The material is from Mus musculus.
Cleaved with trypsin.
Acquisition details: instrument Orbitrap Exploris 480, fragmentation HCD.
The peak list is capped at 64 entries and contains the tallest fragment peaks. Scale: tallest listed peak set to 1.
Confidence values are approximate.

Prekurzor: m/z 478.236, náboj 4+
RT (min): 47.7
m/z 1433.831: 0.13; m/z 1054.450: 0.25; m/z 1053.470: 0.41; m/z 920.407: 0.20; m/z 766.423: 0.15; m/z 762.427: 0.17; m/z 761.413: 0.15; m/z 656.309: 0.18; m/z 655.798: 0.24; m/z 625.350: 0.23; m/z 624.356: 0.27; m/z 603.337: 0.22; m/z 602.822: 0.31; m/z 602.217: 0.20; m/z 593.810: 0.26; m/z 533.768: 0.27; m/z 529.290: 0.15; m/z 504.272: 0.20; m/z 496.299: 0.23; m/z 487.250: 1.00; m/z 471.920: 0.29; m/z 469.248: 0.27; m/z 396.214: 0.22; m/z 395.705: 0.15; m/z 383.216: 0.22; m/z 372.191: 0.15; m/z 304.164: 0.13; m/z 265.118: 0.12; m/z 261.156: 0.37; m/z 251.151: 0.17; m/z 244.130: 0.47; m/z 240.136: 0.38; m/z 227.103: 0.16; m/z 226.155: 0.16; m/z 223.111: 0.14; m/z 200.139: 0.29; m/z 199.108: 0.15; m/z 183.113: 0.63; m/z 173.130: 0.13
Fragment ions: 261.16 (y2), 487.25 (y4), 244.13 (y4++), 469.25 (b8++), 533.77 (b9++), 655.80 (b11++), 372.19 (y3-H2O), 240.14 (b2-H2O), 602.22 (int PMEED)
ID: KEPKPEPMEEDLPENK - high, 90%
Chemical formula: C82H132N20O30S | Intensity explained: 34% | Backbone bonds with an ion: 5 of 15 | Source protein: Stress-induced-phosphoprotein 1 (Stip1, Q60864) | Residues: 207-222 | Neutral mass: 1908.915 Da